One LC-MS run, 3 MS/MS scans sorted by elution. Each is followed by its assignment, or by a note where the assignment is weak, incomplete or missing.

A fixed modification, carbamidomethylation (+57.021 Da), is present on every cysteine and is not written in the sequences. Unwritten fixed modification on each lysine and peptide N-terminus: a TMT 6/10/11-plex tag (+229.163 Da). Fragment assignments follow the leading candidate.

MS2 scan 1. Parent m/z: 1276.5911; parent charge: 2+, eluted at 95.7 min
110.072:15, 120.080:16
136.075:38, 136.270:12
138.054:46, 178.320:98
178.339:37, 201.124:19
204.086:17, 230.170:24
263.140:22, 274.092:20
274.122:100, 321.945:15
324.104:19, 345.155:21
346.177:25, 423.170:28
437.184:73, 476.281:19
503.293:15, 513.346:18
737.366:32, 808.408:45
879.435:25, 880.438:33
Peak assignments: none made
Top candidate: no confident match

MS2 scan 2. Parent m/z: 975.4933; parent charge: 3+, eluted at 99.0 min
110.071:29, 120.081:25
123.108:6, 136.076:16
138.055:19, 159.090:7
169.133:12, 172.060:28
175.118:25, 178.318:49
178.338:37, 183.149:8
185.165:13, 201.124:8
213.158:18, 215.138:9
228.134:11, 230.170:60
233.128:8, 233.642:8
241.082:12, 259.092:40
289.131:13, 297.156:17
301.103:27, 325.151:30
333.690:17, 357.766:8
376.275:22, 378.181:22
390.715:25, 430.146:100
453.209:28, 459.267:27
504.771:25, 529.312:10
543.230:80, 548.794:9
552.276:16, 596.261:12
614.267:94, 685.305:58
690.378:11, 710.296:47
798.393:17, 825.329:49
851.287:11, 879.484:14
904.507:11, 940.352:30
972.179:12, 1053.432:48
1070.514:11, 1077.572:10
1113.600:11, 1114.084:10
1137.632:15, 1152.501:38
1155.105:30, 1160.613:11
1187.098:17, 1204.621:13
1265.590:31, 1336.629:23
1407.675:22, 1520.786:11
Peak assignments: none made
Top candidate: unassigned

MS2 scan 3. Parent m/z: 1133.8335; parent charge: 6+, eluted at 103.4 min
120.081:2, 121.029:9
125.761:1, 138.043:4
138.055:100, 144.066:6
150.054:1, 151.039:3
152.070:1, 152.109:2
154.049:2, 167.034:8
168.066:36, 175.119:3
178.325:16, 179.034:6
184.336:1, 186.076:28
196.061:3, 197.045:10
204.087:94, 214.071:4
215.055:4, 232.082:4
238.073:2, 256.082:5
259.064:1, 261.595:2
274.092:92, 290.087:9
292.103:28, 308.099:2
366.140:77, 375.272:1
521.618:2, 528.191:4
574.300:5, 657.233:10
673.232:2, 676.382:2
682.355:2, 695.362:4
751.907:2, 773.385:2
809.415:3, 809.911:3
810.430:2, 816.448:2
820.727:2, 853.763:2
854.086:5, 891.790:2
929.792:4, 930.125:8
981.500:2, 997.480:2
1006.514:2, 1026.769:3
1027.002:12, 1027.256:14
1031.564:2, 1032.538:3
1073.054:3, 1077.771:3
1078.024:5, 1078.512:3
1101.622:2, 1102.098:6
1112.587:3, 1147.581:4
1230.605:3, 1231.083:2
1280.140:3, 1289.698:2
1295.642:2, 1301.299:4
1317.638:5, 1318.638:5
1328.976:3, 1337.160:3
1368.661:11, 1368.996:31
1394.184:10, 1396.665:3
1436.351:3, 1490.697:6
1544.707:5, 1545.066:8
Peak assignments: none made
Top candidate: not identified

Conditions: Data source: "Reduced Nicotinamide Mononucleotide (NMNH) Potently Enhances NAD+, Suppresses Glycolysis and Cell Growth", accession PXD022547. The sample derives from Homo sapiens. Sample details: material: cultured cells. Proteolysis was carried out with trypsin. Precursors were fragmented using HCD; instrument: Orbitrap Fusion Lumos.